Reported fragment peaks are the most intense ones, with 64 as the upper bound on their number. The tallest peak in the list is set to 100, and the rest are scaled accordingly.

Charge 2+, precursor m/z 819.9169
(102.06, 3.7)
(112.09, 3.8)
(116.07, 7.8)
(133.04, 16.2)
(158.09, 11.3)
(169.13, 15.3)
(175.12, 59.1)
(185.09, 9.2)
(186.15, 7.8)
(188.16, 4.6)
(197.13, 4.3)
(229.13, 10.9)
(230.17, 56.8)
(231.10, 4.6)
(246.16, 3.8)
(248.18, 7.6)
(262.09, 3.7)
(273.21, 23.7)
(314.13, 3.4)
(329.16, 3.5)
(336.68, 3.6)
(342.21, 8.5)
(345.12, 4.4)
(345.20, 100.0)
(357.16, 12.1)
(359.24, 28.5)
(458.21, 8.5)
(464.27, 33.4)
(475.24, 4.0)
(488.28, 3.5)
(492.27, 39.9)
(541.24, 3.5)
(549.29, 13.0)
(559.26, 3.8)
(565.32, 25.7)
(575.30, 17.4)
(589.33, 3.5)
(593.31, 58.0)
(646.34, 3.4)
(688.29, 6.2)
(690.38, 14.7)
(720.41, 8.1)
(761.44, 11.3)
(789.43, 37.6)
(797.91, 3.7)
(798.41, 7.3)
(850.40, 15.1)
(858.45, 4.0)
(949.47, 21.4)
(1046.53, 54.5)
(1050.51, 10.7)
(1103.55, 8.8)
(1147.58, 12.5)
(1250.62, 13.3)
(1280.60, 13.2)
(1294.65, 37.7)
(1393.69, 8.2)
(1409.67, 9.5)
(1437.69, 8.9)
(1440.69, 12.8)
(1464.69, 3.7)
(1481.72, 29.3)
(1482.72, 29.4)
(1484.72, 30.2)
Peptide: [TMT6plex]-DFTPVC[Carbamidomethyl]TTELAR
Match probability: 99%
Other contenders: nothing close
PTMs: a TMT 6/10/11-plex tag on the N-terminus and carbamidomethylation on C6 | Molecular formula: C68[13C]4H116N17[15N]O23S | Precursor error: -5.7 ppm | Matched intensity: 73% | Protein: Peroxiredoxin-6 (prdx6, Q6PBK9) | Location: 41-52
Annotated peaks:
- 102.06: immonium E
- 112.09: immonium R-NH3
- 133.04: immonium C(cam)
- 158.09: y1-NH3
- 169.13: PV-CO internal
- 175.12: y1
- 197.13: PV internal
- 229.13: y2-NH3
- 230.17: intact tag
- 231.10: TE internal
- 246.16: y2
- 262.09: C[Carbamidomethyl]T internal
- 342.21: y3-NH3
- 345.20: b1
- 357.16: PVC[Carbamidomethyl] internal
- 359.24: y3
- 458.21: TPVC[Carbamidomethyl] internal
- 464.27: a2
- 488.28: y4
- 492.27: b2
- 559.26: PVC[Carbamidomethyl]TT internal
- 565.32: a3
- 575.30: b3-H2O
- 589.33: y5
- 593.31: b3
- 688.29: PVC[Carbamidomethyl]TTE internal
- 761.44: a5
- 789.43: b5
- 850.40: y7
- 949.47: b6
- 1046.53: y9
- 1050.51: b7
- 1147.58: y10
- 1280.60: b9
- 1294.65: y11
- 1393.69: b10

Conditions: The sample was prepared from Danio rerio. Tissue homogenized in urea/thiourea/CHAPS/TEAB; TCEP reduction, iodoacetamide alkylation, overnight trypsin digestion; TMT-6plex labelling and pooling; nanoLC gradient 5–95% acetonitrile, data-dependent acquisition on Q Exactive. Sample details: material: testis; time: 21 days exposure. For digestion, trypsin was used. Spectra were acquired on Q Exactive.